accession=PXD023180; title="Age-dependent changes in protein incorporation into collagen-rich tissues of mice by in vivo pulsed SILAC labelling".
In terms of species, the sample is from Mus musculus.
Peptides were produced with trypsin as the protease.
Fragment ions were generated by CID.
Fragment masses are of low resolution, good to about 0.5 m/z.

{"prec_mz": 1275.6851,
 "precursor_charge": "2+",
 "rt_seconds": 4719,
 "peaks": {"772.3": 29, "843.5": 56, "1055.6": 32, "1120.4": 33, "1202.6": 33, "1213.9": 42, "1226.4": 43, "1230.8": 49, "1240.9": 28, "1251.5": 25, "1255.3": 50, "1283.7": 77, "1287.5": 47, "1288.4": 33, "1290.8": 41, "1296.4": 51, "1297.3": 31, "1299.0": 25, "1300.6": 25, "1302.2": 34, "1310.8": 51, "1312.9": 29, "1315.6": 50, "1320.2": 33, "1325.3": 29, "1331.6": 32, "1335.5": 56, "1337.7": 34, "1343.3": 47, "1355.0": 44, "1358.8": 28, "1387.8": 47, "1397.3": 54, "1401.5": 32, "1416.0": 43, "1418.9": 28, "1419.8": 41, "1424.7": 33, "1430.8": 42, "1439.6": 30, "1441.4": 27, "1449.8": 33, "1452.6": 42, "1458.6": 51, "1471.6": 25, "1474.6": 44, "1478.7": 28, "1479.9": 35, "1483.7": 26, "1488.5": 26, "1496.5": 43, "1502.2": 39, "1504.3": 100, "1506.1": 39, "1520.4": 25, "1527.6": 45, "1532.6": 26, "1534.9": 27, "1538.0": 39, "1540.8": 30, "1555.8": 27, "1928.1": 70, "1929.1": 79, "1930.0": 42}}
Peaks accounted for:
772.3	y(7)
843.5	y(8)
1055.6	y(10)
1202.6	y(11)
1331.6	y(12)
1430.8	y(13)
1478.7	b(14)-17
1928.1	y(18)
1929.1	y(18)+i
Call: AQNVPLPVSTLVEFVIAATDC(cam)TAK(+6) 0.80
Precursor neutral mass: 2549.356 Da